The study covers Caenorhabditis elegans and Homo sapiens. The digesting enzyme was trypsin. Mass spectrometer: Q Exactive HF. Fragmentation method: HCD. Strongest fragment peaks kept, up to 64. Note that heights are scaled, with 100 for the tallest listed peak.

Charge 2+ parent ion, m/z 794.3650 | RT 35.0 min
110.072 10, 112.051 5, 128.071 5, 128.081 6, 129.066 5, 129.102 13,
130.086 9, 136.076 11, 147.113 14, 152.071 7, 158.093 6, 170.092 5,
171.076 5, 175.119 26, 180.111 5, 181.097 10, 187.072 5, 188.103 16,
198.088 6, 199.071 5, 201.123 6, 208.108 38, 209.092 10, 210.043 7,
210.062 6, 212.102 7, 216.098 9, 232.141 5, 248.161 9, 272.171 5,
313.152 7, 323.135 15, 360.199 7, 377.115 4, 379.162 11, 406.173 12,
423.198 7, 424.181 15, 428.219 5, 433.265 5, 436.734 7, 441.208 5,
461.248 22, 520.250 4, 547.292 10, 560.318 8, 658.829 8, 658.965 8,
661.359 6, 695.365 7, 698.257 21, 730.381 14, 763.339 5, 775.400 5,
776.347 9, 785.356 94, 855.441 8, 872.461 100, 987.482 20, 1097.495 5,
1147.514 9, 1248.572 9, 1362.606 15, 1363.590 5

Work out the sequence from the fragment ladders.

For precursor m/z 794.3650 and charge 2+: neutral mass 1586.715 Da.

Start at 19.018 (water plus a proton) and follow the y series from the C-terminus:
y1 175.119: +156.101 = R
y3 360.199: +185.080 = a gap that may be A + N, or G + Q (this step gives no order)
y4 461.248: +101.049 = T
y5 560.318: +99.070 = V
y6 661.359: +101.041 = T
y7 775.400: +114.041 = N
y8 872.461: +97.061 = P
y9 987.482: +115.021 = D
y10 1147.514: +160.032 = C(+57.02)
y11 1248.572: +101.058 = T
y12 1362.606: +114.034 = N
Interval from the last y ion to the full peptide (MH+): 225.12 = a gap that may be P + Q (this step gives no order)

Sequence with mass gaps: [225.12 Da]NTC[Carbamidomethyl]DPNTVT[185.080 Da]R.

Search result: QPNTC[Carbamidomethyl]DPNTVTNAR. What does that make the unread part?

Gap 225.12 -> QP (225.111)
Gap 185.080 -> NA (185.080)
Peptide mass: 1586.711 Da (calculated).

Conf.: 0.99
Fragment annotation: [(175.119, "y1"), (360.199, "y3"), (461.248, "y4"), (560.318, "y5"), (661.359, "y6"), (775.400, "y7"), (872.461, "y8"), (436.734, "y8^2+"), (987.482, "y9"), (1147.514, "y10"), (1248.572, "y11"), (1362.606, "y12"), (441.208, "b4"), (158.093, "y1-NH3"), (855.441, "y8-NH3"), (428.219, "y8-NH3^2+"), (208.108, "b2-H2O"), (209.092, "b2-NH3"), (323.135, "b3-NH3"), (423.198, "b4-H2O"), (424.181, "b4-NH3"), (698.257, "b6-H2O"), (785.356, "prec-H2O^2+"), (188.103, "internal NT-CO"), (198.088, "internal NT-H2O"), (201.123, "internal TV"), (212.102, "internal PN"), (216.098, "internal NT"), (313.152, "internal PNT"), (377.115, "internal TC[Carbamidomethyl]D")]